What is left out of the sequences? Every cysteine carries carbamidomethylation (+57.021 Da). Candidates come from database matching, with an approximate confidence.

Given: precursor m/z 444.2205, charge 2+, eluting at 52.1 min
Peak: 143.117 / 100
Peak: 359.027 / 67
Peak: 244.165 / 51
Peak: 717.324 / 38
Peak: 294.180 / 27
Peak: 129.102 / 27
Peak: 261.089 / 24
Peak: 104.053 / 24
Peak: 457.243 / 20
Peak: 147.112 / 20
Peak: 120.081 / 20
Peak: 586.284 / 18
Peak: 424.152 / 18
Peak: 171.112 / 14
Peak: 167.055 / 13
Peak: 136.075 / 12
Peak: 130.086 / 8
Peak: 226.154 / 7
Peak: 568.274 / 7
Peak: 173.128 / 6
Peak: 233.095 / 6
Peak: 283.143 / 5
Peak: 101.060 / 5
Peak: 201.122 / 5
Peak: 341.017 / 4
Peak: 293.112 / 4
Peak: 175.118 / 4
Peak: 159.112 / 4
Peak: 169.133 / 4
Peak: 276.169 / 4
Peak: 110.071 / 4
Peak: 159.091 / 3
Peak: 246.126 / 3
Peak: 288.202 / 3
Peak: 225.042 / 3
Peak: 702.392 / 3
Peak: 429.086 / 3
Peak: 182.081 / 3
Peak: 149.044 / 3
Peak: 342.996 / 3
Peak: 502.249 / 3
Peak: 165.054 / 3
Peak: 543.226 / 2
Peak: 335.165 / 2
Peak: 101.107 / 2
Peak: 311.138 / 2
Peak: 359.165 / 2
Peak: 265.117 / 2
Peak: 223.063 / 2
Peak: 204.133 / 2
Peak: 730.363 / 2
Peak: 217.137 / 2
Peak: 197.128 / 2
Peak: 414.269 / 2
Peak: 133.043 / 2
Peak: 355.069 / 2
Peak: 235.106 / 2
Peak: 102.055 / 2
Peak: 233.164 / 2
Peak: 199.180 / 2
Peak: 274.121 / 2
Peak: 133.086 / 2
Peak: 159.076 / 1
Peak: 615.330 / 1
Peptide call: GLMEYFK
Confidence: confident
Formula: C42H62N8O11S
Calculated monoisotopic mass: 886.4259 Da
Precursor error: +0.6 ppm
Intensity explained: 63%
Cleavages seen: 5 of 6
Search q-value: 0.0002
Protein match: LOW QUALITY PROTEIN: atlastin-2-like (LOC116294503, A0A6P8HQY9)
Residues: 324-330
Neutral mass: 886.426 Da
Labelled peaks: 101.107 = immonium K, 102.055 = immonium E, 104.053 = immonium M, 120.081 = immonium F, 129.102 = y1-18, 130.086 = y1-17, 136.075 = immonium Y, 143.117 = a2, 147.112 = y1, 171.112 = b2, 233.095 = int. ME-28, 261.089 = int. ME, 265.117 = int. EY-28, 276.169 = y2-18, 283.143 = int. YF-28, 293.112 = int. EY, 294.180 = y2, 311.138 = int. YF, 359.165 = y5^2+, 424.152 = int. MEY, 457.243 = y3, 568.274 = y4-18, 586.284 = y4, 717.324 = y5

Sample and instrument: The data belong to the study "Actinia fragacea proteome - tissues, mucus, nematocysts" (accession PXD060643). The sample comes from Actinia fragacea. Sample conditions: material: nematocysts; extract: SDT buffer protein extract, trypsin digest. Protein cleavage by trypsin. Acquisition was done on Q Exactive HF.